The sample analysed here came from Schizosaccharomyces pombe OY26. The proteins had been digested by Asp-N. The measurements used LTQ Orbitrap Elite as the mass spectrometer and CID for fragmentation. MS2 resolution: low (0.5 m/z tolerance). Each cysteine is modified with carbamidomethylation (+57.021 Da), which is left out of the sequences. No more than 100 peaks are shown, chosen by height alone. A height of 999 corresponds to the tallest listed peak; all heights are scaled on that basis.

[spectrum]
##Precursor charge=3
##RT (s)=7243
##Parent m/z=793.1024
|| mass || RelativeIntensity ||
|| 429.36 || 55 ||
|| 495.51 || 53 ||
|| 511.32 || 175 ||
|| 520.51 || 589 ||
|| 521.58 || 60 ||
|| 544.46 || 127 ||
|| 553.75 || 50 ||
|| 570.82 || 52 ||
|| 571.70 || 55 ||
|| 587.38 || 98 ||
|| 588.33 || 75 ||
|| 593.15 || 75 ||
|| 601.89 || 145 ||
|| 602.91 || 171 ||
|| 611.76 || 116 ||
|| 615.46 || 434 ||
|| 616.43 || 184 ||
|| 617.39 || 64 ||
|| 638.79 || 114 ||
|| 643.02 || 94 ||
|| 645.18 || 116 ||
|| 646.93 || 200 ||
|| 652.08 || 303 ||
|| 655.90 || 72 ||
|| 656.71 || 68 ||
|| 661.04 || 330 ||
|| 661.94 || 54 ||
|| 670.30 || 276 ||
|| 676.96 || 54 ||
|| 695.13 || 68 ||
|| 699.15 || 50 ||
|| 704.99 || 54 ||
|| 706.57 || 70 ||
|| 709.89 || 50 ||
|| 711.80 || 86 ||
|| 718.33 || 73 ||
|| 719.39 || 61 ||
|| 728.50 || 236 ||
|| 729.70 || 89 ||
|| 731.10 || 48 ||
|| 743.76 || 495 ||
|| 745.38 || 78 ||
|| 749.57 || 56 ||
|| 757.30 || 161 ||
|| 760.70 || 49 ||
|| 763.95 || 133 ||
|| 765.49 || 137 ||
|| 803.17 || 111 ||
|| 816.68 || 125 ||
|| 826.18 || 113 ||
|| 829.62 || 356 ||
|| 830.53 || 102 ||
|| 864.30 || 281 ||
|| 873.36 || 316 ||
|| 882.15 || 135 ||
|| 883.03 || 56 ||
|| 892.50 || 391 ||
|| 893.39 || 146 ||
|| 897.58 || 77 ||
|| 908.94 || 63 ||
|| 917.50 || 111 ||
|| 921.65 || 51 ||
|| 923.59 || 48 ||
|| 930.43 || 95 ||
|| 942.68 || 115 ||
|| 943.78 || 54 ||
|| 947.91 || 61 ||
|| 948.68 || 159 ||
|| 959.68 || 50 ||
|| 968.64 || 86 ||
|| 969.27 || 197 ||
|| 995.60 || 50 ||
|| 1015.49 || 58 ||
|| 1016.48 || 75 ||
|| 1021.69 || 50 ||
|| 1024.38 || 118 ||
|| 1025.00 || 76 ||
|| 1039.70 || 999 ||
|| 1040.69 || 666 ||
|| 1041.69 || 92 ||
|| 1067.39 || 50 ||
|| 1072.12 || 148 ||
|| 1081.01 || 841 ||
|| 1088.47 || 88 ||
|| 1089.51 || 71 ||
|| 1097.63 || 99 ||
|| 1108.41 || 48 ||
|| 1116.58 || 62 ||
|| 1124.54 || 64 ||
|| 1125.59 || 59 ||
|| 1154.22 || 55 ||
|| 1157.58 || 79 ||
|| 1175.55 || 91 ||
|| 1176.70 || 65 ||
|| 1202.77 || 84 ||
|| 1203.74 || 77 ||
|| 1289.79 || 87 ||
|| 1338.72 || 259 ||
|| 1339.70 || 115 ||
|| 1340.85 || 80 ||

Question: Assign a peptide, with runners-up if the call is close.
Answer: DRLWSSFPVSYPLTLANVLAK [0.99]

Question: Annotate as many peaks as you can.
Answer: 520.51 (y10++); 544.46 (y5); 601.89 (y11++); 615.46 (y6); 616.43 (y6 iso1); 661.04 (b11-H2O++); 695.13 (y13++); 728.50 (y7); 729.70 (y7 iso1); 743.76 (y14++); 745.38 (b6); 829.62 (y8); 830.53 (y8 iso1); 882.15 (b15++); 892.50 (b7); 893.39 (b7 iso1); 917.50 (b16++); 942.68 (y9); 943.78 (y9 iso1); 1021.69 (y10-H2O); 1024.38 (b18++); 1039.70 (y10); 1040.69 (y10 iso1); 1081.01 (b19++); 1088.47 (b9); 1089.51 (b9 iso1); 1175.55 (b10); 1176.70 (b10 iso1); 1202.77 (y11); 1203.74 (y11 iso1); 1289.79 (y12); 1338.72 (b11); 1339.70 (b11 iso1)

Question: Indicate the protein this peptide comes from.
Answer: Cell wall integrity protein scw1 (scw1, O74452), residues 273 to 293.

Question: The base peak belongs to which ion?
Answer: The ion y10 accounts for m/z 1039.70: the last 10 residues (PLTLANVLAK), charge 1+.